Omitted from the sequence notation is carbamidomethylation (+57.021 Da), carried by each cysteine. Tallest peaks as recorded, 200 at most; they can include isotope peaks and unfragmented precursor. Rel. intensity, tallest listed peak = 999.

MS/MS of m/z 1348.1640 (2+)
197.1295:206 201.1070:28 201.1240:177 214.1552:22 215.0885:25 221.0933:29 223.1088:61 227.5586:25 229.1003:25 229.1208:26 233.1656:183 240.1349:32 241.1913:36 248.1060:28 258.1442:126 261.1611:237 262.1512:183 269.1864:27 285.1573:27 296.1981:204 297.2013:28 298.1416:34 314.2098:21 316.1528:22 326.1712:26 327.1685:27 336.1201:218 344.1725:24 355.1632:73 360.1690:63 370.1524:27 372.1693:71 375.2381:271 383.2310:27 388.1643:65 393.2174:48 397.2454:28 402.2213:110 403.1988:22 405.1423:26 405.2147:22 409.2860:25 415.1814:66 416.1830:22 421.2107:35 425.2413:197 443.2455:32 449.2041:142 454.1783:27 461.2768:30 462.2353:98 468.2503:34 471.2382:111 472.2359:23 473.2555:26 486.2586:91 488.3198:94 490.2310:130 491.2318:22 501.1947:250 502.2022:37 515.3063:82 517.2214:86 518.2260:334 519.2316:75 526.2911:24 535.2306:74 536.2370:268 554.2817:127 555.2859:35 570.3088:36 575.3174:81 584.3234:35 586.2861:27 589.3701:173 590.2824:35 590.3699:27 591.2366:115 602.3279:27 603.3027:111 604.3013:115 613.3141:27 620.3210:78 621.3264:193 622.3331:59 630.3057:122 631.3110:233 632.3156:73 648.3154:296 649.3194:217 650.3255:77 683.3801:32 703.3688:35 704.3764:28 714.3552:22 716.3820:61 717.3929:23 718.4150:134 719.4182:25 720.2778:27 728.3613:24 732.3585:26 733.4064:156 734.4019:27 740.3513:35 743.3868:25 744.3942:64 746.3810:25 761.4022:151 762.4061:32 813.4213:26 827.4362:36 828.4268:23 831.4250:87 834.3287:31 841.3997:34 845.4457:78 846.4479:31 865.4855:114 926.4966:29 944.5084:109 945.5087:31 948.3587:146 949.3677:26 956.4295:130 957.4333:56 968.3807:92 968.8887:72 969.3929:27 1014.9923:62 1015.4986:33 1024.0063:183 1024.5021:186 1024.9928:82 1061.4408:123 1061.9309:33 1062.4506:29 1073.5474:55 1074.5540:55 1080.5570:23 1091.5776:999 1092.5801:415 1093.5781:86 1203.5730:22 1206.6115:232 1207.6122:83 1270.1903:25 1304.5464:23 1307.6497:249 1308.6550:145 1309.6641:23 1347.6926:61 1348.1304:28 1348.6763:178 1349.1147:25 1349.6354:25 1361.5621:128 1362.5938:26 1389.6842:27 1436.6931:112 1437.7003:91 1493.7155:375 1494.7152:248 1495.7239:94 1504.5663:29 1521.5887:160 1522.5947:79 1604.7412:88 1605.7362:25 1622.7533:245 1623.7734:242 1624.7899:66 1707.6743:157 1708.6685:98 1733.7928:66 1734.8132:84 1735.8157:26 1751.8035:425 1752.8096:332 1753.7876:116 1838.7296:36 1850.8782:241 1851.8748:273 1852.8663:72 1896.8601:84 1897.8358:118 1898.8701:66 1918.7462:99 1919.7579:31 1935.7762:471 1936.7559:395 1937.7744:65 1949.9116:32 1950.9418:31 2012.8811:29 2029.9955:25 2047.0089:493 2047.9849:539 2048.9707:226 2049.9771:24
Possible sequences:
1. SLGYDLPVVEEGETDPEFETILSR | 99%
Theoretical neutral mass: 2694.2912 Da; Mass error: +8.2 ppm; Source protein: EF-hand domain-containing protein (NEMVEDRAFT_v1g153193, A8DV03); Position in protein: 281-304; Measured neutral mass: 2694.313 Da; Residues whose order the peaks leave open: S1-L2, P16-E17, S23-R24
Peak annotations:
m/z 197.1295: int. PV
m/z 201.1240: b2
m/z 221.0933: int. GY
m/z 229.1208: int. DL
m/z 240.1349: b3-H2O
m/z 258.1442: b3
m/z 262.1512: y2
m/z 296.1981: int. PVV
m/z 297.2013: int. PVV M+1
m/z 314.2098: int. ILS
m/z 326.1712: int. DLP
m/z 336.1201: int. GYD
m/z 375.2381: y3
m/z 393.2174: a4
m/z 403.1988: b4-H2O
m/z 415.1814: int. VEEG
m/z 416.1830: int. VEEG M+1
m/z 421.2107: b4
m/z 425.2413: int. DLPV
m/z 449.2041: int. LGYD
m/z 488.3198: y4
m/z 518.2260: b5-H2O
m/z 519.2316: b5-H2O M+1
m/z 536.2370: b5
m/z 554.2817: int. PVVEE
m/z 555.2859: int. PVVEE M+1
m/z 589.3701: y5
m/z 590.3699: y5 M+1
m/z 631.3110: b6-H2O
m/z 632.3156: b6-H2O M+1
m/z 718.4150: y6
m/z 719.4182: y6 M+1
m/z 728.3613: b7-H2O
m/z 746.3810: b7
m/z 827.4362: b8-H2O
m/z 845.4457: b8
m/z 846.4479: b8 M+1
m/z 865.4855: y7
m/z 926.4966: b9-H2O
m/z 944.5084: b9
m/z 945.5087: b9 M+1
m/z 1014.9923: y18-H2O++
m/z 1015.4986: y18-H2O++ M+1
m/z 1024.0063: y18++
m/z 1024.5021: y18++ M+1
m/z 1073.5474: b10
m/z 1074.5540: y9-NH3
m/z 1080.5570: y19++
m/z 1091.5776: y9
m/z 1092.5801: y9 M+1
m/z 1093.5781: y9 M+2
m/z 1206.6115: y10
m/z 1207.6122: y10 M+1
m/z 1307.6497: y11
m/z 1308.6550: y11 M+1
m/z 1309.6641: y11 M+2
m/z 1436.6931: y12
m/z 1437.7003: y12 M+1
m/z 1493.7155: y13
m/z 1494.7152: y13 M+1
m/z 1495.7239: y13 M+2
m/z 1604.7412: b15
m/z 1605.7362: b15 M+1
m/z 1622.7533: y14
m/z 1733.7928: y15-H2O
m/z 1751.8035: y15
m/z 1752.8096: y15 M+1
m/z 1850.8782: y16
m/z 1851.8748: y16 M+1
m/z 1852.8663: y16 M+2
m/z 1949.9116: y17
m/z 2029.9955: y18-NH3
m/z 2047.0089: y18

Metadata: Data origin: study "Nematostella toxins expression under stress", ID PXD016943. Sampled organism(s): Nematostella vectensis. Recorded for this sample: material: whole polyps (3 females pooled); strain: North Carolina population; treatment: control (20 °C, normal conditions). The sample was digested using trypsin. Spectra from Q Exactive, fragmentation method HCD.